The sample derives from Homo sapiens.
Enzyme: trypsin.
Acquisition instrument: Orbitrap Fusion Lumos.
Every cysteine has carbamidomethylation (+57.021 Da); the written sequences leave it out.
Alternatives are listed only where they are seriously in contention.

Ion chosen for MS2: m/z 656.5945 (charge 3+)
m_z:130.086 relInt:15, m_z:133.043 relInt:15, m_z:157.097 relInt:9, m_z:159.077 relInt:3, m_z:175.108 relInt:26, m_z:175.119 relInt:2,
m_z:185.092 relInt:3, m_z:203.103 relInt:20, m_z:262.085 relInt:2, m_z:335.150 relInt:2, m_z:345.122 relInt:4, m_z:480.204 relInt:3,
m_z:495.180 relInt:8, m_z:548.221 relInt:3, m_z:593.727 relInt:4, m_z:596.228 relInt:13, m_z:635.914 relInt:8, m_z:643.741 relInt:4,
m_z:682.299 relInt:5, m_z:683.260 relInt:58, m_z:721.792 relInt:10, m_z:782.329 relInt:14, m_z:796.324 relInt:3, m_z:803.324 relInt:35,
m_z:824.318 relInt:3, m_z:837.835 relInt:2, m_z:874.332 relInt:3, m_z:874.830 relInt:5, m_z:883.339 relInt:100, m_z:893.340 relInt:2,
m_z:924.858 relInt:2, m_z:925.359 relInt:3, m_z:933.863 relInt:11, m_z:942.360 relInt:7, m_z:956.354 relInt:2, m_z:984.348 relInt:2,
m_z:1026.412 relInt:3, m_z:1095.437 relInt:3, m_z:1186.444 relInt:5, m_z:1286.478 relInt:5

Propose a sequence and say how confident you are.
TTCYRPSCCVSTCCR, probability 99%

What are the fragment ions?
{"y1 +R": 175.119, "y2 +C": 335.150, "y3 +C": 495.180, "y4 +T": 596.228, "y5 +S": 683.260, "y6 +V": 782.329, "y7 +C": 942.360, "y10 +PSC": 1286.478, "y10^2": 643.741, "y11^2 +R": 721.792, "y12^2 +Y": 803.324, "y13^2 +C": 883.339, "y14^2 +T": 933.863, "b2 +TT": 203.103, "b5 +CYR": 682.299, "b8 +PSC": 1026.412, "b9 +C": 1186.444, "b9^2": 593.727, "y13-18^2": 874.332, "y13-17^2": 874.830, "y14-18^2": 924.858, "b2-18": 185.092, "b3-18": 345.122, "a2": 175.108, "internal TC": 262.085, "internal CYR": 480.204, "immonium C(cam)": 133.043, "y14-18^2+i": 925.359}

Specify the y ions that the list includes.
y1, y2, y3, y4, y5, y6, y7, y10, y11, y12, y13 and y14.

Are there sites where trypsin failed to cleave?
Missed cleavages: none.

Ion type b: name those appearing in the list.
b2, b5, b8 and b9.

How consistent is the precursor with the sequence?
Theoretical m/z 656.5932; mass error +2.1 ppm.